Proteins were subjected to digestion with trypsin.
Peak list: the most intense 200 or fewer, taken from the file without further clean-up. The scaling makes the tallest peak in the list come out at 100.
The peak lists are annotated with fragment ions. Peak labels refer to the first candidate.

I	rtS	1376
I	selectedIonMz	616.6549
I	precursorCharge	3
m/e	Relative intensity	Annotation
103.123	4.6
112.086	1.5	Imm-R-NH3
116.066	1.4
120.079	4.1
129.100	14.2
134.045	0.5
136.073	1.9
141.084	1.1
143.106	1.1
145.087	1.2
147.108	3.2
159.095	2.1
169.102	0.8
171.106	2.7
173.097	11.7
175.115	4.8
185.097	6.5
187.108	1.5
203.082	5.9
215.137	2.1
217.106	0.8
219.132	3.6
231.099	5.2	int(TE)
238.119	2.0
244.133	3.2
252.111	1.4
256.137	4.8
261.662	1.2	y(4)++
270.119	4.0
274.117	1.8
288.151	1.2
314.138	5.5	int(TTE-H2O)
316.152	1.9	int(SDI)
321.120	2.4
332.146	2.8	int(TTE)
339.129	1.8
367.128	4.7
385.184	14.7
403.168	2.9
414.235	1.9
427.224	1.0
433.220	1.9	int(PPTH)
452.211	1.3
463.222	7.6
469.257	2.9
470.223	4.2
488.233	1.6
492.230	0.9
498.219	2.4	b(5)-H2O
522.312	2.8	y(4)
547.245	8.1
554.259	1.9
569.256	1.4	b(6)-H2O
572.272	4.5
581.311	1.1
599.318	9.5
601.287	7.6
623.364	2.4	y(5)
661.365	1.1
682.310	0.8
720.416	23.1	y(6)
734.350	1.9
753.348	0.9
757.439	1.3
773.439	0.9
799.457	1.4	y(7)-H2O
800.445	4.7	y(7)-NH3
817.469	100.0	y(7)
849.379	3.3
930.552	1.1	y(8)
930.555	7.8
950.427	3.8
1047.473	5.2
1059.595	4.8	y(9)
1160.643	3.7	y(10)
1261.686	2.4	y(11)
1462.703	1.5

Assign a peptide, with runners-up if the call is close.
1) EASDIATTELPPTHPIR [99%]

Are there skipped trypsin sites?
The peptide contains none.

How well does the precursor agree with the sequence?
The deviation from the calculated m/z of 616.6548 is +0.2 ppm.